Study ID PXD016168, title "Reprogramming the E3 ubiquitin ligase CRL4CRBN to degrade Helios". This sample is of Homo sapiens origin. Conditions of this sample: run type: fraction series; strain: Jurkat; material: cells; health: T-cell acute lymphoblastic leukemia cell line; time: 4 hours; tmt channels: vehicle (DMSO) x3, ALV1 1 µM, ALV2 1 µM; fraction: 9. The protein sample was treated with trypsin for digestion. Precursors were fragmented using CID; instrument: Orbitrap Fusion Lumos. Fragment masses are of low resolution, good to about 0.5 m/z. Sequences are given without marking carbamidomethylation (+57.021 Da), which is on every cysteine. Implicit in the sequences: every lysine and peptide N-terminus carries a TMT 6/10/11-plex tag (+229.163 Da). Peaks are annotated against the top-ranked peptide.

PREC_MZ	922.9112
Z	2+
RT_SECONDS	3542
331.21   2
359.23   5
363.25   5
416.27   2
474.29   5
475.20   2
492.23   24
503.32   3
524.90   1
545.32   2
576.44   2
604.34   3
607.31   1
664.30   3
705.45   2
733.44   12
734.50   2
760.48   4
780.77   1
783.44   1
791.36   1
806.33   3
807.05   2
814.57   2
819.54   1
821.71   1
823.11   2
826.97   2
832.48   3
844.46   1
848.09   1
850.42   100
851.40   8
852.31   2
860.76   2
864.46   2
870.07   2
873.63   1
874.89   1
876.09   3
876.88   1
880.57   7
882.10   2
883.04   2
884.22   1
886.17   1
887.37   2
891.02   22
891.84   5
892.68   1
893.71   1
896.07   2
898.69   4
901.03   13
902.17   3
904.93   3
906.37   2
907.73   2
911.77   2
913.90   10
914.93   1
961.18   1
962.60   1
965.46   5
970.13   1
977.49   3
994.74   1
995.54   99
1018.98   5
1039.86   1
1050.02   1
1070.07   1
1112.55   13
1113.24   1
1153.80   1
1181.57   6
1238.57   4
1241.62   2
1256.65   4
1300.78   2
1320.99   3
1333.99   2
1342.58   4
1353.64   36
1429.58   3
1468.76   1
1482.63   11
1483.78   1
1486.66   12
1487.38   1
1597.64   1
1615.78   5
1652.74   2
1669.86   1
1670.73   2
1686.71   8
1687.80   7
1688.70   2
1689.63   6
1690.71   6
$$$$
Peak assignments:
363.25 → y3 +TSR
492.23 → y4 +E
664.30 → y6 +GD
850.42 → y7 +W
965.46 → y8 +D
1112.55 → y9 +F
1241.62 → y10 +E
1342.58 → y11 +T
1429.58 → y12 +S
1486.66 → y13 +G
359.23 → b1 +E
503.32 → b3 +GS
604.34 → b4 +T
733.44 → b5 +E
880.57 → b6 +F
995.54 → b7 +D
1181.57 → b8 +W
1238.57 → b9 +G
1353.64 → b10 +D
1482.63 → b11 +E
832.48 → y7-H2O
977.49 → b7-H2O
331.21 → a1
576.44 → a4
913.90 → prec-H2O 2+
734.50 → b5 isotope
851.40 → y7 isotope
1483.78 → b11 isotope
Peptide call: EGSTEFDWGDETSR, almost certain
Modifications: only the fixed ones | Elemental formula: C75[13C]4H114N19[15N]O31 | Calculated mass: 1843.8063 Da | Mass error: +0.8 ppm | Explained intensity: 67% | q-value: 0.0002 | Protein: Protein capicua homolog (CIC, Q96RK0) | Location: 553-566 | Order taken from the database: T12-R14